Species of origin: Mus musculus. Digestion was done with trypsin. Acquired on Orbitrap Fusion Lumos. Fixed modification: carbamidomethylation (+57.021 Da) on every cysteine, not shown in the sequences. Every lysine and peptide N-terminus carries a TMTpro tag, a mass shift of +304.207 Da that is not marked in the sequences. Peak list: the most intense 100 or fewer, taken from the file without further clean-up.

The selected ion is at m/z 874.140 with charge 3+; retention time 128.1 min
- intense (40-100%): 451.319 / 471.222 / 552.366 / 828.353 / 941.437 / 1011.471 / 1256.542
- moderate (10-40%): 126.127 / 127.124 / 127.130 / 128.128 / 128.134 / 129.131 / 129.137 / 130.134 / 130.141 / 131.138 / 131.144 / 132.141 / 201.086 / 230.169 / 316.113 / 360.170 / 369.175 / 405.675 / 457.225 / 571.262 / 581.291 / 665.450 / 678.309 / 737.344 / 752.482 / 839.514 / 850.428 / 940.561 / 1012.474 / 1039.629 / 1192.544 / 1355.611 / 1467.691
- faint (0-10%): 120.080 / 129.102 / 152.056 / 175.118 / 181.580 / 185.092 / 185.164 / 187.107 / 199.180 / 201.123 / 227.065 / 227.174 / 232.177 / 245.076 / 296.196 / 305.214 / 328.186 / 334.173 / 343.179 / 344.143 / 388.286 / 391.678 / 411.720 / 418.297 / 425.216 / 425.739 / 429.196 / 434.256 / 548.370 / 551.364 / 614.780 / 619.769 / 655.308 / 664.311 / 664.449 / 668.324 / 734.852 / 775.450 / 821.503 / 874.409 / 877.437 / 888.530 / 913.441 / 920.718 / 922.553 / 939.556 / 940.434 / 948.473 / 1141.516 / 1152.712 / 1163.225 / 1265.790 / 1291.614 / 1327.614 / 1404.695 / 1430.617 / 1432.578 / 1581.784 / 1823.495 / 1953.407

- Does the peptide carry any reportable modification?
  Yes, the peptide bears oxidation on M2.

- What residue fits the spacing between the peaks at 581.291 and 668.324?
  A gap of 87.033 fits serine (S), residue mass 87.032.

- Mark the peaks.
  451.319 [y1] | 552.366 [y2] | 665.450 [y3] | 752.482 [y4] | 839.514 [y5] | 940.561 [y6] | 1039.629 [y7] | 1152.712 [y8] | 1265.790 [y9] | 434.256 [b1] | 581.291 [b2] | 668.324 [b3] | 828.353 [b4] | 941.437 [b5] | 1141.516 [b7] | 1256.542 [b8] | 1355.611 [b9] | 1581.784 [b11] | 821.503 [y5-H2O] | 922.553 [y6-H2O] | 877.437 [b5-CH4SO] | 948.473 [b6-CH4SO] | 1192.544 [b8-CH4SO] | 1291.614 [b9-CH4SO] | 1404.695 [b10-CH4SO] | 913.441 [a5] | 1327.614 [a9] | 199.180 [internal II-CO] | 201.086 [internal AE] | 201.123 [internal VT] | 227.065 [internal ED-H2O] | 227.174 [internal II] | 245.076 [internal ED] | 316.113 [internal AED] | 328.186 [internal DVI] | 344.143 [internal EDV] | 429.196 [internal IAED] | 457.225 [internal EDVI] | 305.214 [cleaved tag] | 126.127 [reporter ion] | 127.124 [reporter ion] | 127.130 [reporter ion] | 128.128 [reporter ion] | 128.134 [reporter ion] | 129.131 [reporter ion] | 129.137 [reporter ion] | 130.134 [reporter ion] | 130.141 [reporter ion] | 131.138 [reporter ion] | 131.144 [reporter ion] | 132.141 [reporter ion]

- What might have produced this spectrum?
  EM(ox)SCIAEDVIIVTSSLTK
Chance of being right: 0.99

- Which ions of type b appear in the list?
  b1, b2, b3, b4, b5, b7, b8, b9 and b11.

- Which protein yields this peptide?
  Coatomer subunit gamma-1 (Copg1, Q9QZE5), residues 94 to 111.

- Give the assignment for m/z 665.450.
  The ion observed at m/z 665.450 is y3. It represents the last 3 residues (LTK), charge 1+.

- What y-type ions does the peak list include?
  y1, y2, y3, y4, y5, y6, y7, y8 and y9.